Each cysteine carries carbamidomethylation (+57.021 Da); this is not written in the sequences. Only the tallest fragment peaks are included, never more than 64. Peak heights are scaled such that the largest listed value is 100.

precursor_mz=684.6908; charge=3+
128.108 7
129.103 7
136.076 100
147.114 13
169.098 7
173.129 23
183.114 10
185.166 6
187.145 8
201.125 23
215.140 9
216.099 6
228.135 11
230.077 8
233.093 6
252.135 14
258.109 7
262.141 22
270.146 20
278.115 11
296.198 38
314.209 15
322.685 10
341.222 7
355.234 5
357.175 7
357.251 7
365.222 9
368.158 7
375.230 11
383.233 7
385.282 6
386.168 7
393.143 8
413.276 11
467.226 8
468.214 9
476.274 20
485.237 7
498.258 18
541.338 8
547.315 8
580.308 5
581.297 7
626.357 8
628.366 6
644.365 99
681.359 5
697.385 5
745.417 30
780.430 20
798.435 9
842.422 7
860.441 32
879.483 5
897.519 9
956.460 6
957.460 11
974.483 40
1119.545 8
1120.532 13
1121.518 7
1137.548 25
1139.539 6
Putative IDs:
1. VTIVQSSTVYNDTPATIDK 50%
2. VTIVQSSTVYNDTPATLDK 50%
Leucine and isoleucine cannot be told apart here.
Neutral mass: 2051.051 Da
Identified fragments (best match): 129.10 = y1-H2O | 136.08 = immonium Y | 147.11 = y1 | 169.10 = int(PA) | 173.13 = a2 | 183.11 = b2-H2O | 187.15 = int(TI-CO) | 201.13 = b2 | 215.14 = int(TI) | 216.10 = int(QS) | 228.14 = int(VQ) | 230.08 = int(ND) | 252.14 = int(TPA-H2O) | 262.14 = y2 | 270.15 = int(TPA) | 278.12 = int(YN) | 296.20 = b3-H2O | 314.21 = b3 | 322.69 = y6++ | 341.22 = int(IVQ) | 375.23 = y3 | 383.23 = int(PATI) | 385.28 = a4 | 393.14 = int(YND) | 413.28 = b4 | 476.27 = y4 | 498.26 = int(PATID) | 541.34 = b5 | 547.32 = y5 | 626.36 = y6-H2O | 628.37 = b6 | 644.37 = y6 | 697.39 = b7-H2O | 745.42 = y7 | 798.44 = b8-H2O | 842.42 = y8-H2O | 860.44 = y8 | 897.52 = b9-H2O | 957.46 = y9-NH3 | 974.48 = y9 | 1119.55 = y10-H2O | 1120.53 = y10-NH3 | 1137.55 = y10

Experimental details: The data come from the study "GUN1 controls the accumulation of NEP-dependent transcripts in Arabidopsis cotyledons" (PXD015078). The sample material stems from Arabidopsis thaliana. Sample conditions: strain: Col-0; genotype: wild type; material: seedlings (cotyledons); treatment: none (no lincomycin); time: 6 days after sowing; extract: soluble protein fraction. Proteins were cut into peptides with trypsin. Instrument = Q Exactive.